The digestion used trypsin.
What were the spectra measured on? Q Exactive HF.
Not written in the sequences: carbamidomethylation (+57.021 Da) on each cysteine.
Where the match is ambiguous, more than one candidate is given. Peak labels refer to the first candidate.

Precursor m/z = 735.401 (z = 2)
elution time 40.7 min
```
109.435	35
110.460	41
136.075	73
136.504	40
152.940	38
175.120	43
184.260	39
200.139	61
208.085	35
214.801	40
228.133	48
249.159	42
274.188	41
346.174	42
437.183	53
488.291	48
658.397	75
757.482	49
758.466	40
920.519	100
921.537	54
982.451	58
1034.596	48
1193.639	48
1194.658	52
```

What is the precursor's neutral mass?
First m/z − 1.00728, then × 2: 1468.787 Da.

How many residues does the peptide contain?
Peptide length = 12 residues.

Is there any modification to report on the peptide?
The answer is no.

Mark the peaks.
y1 at 175.120 | y4 at 488.291 | y6 at 658.397 | y8 at 920.519 | y10 at 1193.639 | b3 at 437.183 | a2 at 249.159 | internal AVG at 228.133 | imm(Y) at 136.075

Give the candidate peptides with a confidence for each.
LYCIYVAVGQKR
ID confidence: high

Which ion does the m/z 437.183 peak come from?
At m/z 437.183 the ion is b3, which denotes the first 3 residues (LYC), charge 1+.

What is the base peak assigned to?
What appears at m/z 920.519 is y8, namely the last 8 residues (YVAVGQKR), charge 1+.

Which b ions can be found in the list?
b3.